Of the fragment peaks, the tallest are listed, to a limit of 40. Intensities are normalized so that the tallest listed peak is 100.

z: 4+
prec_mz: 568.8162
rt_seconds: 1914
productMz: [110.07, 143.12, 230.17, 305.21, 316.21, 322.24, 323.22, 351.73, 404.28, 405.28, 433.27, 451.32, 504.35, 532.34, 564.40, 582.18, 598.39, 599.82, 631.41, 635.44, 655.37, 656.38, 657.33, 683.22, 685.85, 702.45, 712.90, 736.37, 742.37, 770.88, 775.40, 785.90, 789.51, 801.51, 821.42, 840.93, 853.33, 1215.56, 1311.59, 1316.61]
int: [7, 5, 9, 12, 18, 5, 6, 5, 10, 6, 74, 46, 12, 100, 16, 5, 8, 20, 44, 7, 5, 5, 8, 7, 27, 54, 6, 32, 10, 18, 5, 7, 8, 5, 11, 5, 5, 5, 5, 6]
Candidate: (tmtpro)-QVVAVTGDGTNDGPALK(tmtpro), carrying a sodium ion in place of a proton (+21.982 Da) at an undetermined site - 0.90
Precursor neutral mass: 2271.236 Da
Assigned peaks:
| m/z | ion |
|---|---|
| 451.32 | y1 |
| 564.40 | y2 |
| 635.44 | y3 |
| 789.51 | y5 |
| 599.82 | y9++ |
| 657.33 | y10++ |
| 685.85 | y11++ |
| 736.37 | y12++ |
| 785.90 | y13++ |
| 821.42 | y14++ |
| 433.27 | b1 |
| 532.34 | b2 |
| 631.41 | b3 |
| 702.45 | b4 |
| 801.51 | b5 |
| 405.28 | a1 |
| 504.35 | a2 |
| 305.21 | tag ion |

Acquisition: Sample species: Homo sapiens. Sample details: material: Merkel cell carcinoma cells. enzyme=trypsin. The instrument in this experiment was Orbitrap Eclipse; ions were fragmented by HCD.